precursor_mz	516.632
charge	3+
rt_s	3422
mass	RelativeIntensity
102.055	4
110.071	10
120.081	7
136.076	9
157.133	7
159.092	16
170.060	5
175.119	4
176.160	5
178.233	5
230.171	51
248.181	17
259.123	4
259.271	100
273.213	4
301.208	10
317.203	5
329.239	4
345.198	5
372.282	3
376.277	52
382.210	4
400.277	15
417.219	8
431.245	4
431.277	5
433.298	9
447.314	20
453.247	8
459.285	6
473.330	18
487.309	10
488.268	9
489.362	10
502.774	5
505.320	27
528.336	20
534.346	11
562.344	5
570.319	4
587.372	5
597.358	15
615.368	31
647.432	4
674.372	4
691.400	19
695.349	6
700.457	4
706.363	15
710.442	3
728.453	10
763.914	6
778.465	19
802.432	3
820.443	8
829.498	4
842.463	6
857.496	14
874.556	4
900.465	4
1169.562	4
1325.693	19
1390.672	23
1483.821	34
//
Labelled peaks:
  376.277 y1+
  505.320 y2+
  691.400 y3+
  820.443 y4+
  301.208 b1+
  400.277 b2+
  528.336 b3+
  615.368 b4+
  728.453 b5+
  857.496 b6+
  487.309 y2-H2O+
  674.372 y3-NH3+
  802.432 y4-H2O+
  597.358 b4-H2O+
  710.442 b5-H2O+
  273.213 a1+
  372.282 a2+
  587.372 a4+
  700.457 a5+
  829.498 a6+
  102.055 immonium E
  159.092 immonium W
  230.171 tag ion
First choice: (+229.16)-AVQSLEWEK(+229.16)
Match confidence: confident
Mods: a TMT 6/10/11-plex tag on the N-terminus and a TMT 6/10/11-plex tag on K9
Chemical formula: C65[13C]8H116N14[15N]2O20
Theoretical neutral mass: 1546.8761 Da
Intensity explained: 42%
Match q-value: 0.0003
From protein: Nucleoid occlusion protein (noc, P37524)
Protein's organism: Bacillus subtilis
Precursor neutral mass: 1546.874 Da

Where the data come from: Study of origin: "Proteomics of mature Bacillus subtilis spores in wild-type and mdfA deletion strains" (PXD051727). Sample organism: Bacillus subtilis PY79. Sample details: strain: PY79; material: mature spores; extract: high pH reversed-phase peptide fraction; fraction: 4. Enzymatic digestion was performed using trypsin. Acquisition was done on Orbitrap Fusion.